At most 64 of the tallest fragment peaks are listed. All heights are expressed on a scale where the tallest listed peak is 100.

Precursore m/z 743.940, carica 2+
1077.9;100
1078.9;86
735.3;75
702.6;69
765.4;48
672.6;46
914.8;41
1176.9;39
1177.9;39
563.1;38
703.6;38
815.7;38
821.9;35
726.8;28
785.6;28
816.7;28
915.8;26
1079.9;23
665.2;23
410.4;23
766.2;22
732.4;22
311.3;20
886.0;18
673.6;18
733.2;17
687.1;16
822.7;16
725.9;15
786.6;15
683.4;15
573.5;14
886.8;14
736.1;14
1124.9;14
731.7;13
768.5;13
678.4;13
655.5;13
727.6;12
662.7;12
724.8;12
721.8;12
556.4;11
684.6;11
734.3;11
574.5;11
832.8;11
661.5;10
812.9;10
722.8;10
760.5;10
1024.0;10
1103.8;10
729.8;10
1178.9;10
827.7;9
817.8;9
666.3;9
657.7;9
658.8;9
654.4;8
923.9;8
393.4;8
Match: NPVVYVLPMLTIK, firm, 99%
Elemental formula: C71H119N15O17S; Bonds covered: 6 of 12; Protein: leucine--tRNA ligase (SELMODRAFT_157130, D8SPD3); Residues: 373-385; Species: Selaginella moellendorffii
Annotated peaks:
* 311.3 = b3+
* 393.4 = b4-NH3+
* 410.4 = b4+
* 556.4 = b5-NH3+
* 573.5 = b5+
* 655.5 = b6-NH3+
* 672.6 = b6+
* 673.6 = b6+ isotope
* 687.1 = y12++
* 702.6 = y6+
* 703.6 = y6+ isotope
* 735.3 = prec-H2O++
* 785.6 = b7+
* 786.6 = b7+ isotope
* 815.7 = y7+
* 914.8 = y8+
* 915.8 = y8+ isotope
* 1077.9 = y9+
* 1078.9 = y9+ isotope
* 1176.9 = y10+

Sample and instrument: Organism: Selaginella moellendorffii. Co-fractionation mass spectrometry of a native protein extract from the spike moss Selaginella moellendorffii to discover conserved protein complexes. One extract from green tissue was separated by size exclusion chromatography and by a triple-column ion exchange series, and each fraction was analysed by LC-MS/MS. Sample conditions: run type: fraction series; material: green tissue; extract: native protein extract, size exclusion chromatography; fraction: SEC fraction 20. The digesting enzyme was trypsin. Mass spectrometer: Orbitrap Fusion Lumos. Low-resolution MS/MS; allow 0.5 m/z on fragment masses.